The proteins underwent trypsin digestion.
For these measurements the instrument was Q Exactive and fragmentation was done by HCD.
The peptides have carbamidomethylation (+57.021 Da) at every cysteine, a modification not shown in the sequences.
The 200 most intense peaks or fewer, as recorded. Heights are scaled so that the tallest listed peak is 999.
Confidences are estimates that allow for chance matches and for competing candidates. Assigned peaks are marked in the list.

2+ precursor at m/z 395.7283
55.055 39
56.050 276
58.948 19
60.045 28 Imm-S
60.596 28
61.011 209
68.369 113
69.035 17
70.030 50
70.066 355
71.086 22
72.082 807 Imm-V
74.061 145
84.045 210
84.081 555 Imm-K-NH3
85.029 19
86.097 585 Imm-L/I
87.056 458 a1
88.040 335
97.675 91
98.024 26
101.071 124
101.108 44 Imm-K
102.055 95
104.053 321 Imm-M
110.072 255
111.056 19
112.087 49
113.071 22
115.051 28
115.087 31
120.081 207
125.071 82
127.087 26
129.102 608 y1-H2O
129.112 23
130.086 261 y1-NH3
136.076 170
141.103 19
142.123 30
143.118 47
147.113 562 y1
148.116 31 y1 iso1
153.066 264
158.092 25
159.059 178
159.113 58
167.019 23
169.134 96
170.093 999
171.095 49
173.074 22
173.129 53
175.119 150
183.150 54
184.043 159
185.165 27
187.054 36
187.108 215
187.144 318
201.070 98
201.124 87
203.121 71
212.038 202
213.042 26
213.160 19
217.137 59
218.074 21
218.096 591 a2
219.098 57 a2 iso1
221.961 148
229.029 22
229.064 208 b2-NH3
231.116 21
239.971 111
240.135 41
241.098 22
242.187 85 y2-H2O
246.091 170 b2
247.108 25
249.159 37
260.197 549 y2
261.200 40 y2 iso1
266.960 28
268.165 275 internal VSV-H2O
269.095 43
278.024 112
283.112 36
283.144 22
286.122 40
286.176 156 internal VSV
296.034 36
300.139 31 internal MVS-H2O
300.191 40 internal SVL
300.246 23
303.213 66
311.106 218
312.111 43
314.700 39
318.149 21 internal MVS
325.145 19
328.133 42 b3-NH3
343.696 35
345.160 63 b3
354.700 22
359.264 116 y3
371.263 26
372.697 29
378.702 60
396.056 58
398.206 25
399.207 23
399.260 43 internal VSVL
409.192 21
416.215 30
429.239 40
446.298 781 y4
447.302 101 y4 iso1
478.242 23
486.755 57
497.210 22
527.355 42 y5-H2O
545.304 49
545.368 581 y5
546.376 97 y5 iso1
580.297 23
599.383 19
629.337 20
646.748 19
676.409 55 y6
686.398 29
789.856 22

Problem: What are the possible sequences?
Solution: NMVSVLK (prob. 99%)

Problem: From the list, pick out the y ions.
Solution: y1, y2, y3, y4, y5 and y6.

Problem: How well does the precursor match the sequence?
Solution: Referenced to the computed m/z of 395.7282, the error is +0.2 ppm.